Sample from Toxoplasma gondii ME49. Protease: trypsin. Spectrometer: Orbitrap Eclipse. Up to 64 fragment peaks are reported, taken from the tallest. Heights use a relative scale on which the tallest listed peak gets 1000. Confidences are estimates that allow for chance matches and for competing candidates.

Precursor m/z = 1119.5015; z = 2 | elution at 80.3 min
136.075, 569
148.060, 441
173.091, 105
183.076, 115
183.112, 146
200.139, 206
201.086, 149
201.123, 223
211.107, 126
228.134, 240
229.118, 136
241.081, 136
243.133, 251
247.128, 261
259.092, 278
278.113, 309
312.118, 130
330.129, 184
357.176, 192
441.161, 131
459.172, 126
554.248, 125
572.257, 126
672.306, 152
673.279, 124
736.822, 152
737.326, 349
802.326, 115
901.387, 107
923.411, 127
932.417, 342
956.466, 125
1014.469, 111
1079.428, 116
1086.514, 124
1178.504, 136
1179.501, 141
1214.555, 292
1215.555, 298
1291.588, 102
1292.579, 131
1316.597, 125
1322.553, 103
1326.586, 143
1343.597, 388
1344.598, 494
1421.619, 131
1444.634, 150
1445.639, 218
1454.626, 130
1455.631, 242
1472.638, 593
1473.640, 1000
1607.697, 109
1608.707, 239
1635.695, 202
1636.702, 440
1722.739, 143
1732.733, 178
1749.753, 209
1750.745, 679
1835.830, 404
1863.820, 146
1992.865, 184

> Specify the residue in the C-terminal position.
E (glutamate).

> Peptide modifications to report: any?
No, none to report.

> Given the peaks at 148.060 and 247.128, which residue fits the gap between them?
The residue mass of valine (V) is 99.068, which matches the gap of 99.068.

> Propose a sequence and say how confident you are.
EAEELVEREEEEYNIEVE (secure)

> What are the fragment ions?
136.08 [immonium Y] | 148.06 [y1] | 173.09 [a2] | 183.08 [b2-H2O] | 201.09 [b2] | 229.12 [y2-H2O] | 247.13 [y2] | 312.12 [b3-H2O] | 330.13 [b3] | 357.18 [internal NIE] | 441.16 [b4-H2O] | 459.17 [b4] | 554.25 [b5-H2O] | 572.26 [b5] | 672.31 [b11^2] | 736.82 [b12^2] | 923.41 [b15-NH3^2] | 956.47 [b8] | 1214.56 [b10] | 1215.56 [b10 isotope] | 1343.60 [b11] | 1344.60 [b11 isotope] | 1421.62 [y11-NH3] | 1444.63 [a12] | 1445.64 [a12 isotope] | 1454.63 [b12-H2O] | 1472.64 [b12] | 1473.64 [b12 isotope] | 1607.70 [a13] | 1635.70 [b13] | 1732.73 [b14-NH3] | 1749.75 [b14]

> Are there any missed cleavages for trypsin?
1: after R8.

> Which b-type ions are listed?
b2, b3, b4, b5, b8, b10, b11, b12, b13 and b14.

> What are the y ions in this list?
y1 and y2.